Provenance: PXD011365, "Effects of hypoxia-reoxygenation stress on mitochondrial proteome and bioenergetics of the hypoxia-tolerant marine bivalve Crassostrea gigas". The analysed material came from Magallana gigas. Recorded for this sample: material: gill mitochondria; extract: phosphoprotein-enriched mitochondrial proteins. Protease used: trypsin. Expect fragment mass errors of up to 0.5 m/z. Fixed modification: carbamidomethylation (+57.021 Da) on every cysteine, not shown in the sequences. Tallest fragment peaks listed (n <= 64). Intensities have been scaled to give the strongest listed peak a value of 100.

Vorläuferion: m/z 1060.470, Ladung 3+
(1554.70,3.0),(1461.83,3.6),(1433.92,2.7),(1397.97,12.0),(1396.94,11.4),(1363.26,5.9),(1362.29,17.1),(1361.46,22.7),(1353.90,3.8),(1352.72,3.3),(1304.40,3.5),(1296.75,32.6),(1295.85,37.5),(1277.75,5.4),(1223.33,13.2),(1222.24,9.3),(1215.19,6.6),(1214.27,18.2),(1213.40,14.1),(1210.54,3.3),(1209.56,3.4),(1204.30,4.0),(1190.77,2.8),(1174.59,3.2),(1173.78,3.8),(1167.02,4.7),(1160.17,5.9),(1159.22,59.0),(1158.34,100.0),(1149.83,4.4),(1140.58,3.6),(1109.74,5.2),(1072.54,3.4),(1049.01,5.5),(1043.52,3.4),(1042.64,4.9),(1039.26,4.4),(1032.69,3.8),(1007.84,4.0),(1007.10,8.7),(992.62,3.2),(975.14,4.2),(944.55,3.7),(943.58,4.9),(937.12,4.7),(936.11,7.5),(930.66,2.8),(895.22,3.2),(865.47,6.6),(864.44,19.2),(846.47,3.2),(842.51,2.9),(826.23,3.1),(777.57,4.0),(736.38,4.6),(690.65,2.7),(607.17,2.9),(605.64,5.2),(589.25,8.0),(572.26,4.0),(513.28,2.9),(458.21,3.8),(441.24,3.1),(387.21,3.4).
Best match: CPEAMFQPSFLGMESSGIHETSYNSIMK as its M+1 isotope
Probability: 0.65
Runners-up: CPEAMFQPSFLGMESSGIHETSYN[Deamidated]SIMK 0.10; CPEAMFQ[Deamidated]PSFLGMESSGIHETSYNSIMK 0.05
Peak annotations (top candidate): b3 (387.21) | b4 (458.21) | b5 (589.25) | b6 (736.38) | y14++ (777.57) | y7 (842.51) | b7-H2O (846.47) | b7 (864.44) | b7 isotope (865.47) | y17++ (936.11) | y8 (943.58) | y8 isotope (944.55) | y18++ (992.62) | y27+++ (1007.10) | y9 (1072.54) | y21++ (1158.34) | y10 (1209.56) | y22-H2O++ (1213.40) | y22++ (1222.24) | y23++ (1295.85) | y24++ (1361.46) | y25++ (1396.94)